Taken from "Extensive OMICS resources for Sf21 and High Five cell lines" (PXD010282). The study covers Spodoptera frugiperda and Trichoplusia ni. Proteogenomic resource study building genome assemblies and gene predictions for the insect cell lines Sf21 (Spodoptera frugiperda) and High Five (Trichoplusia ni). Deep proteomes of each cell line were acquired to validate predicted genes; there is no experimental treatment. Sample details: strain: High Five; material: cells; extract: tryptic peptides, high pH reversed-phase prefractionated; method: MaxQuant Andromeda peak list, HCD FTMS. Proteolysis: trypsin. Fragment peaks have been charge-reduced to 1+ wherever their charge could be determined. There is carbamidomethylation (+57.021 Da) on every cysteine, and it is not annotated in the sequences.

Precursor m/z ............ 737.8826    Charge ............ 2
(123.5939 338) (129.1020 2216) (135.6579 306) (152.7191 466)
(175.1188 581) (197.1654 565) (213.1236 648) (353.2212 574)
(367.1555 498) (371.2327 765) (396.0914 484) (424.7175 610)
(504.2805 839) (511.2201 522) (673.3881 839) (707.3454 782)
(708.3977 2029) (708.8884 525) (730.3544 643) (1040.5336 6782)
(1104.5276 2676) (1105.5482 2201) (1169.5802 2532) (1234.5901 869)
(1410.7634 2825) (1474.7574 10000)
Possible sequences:
- KIEPM(ox)IQDISER (probable, 90%)
PTMs: oxidation on M5
Calculated mass: 1473.7497 Da
Precursor error: +0.6 ppm
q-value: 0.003
Annotation: 175.1188 y1; 353.2212 b3-H2O; 371.2327 b3; 504.2805 y4; 1040.5336 y9-CH4SO; 1104.5276 y9; 1169.5802 y10-CH4SO; 1474.7574 p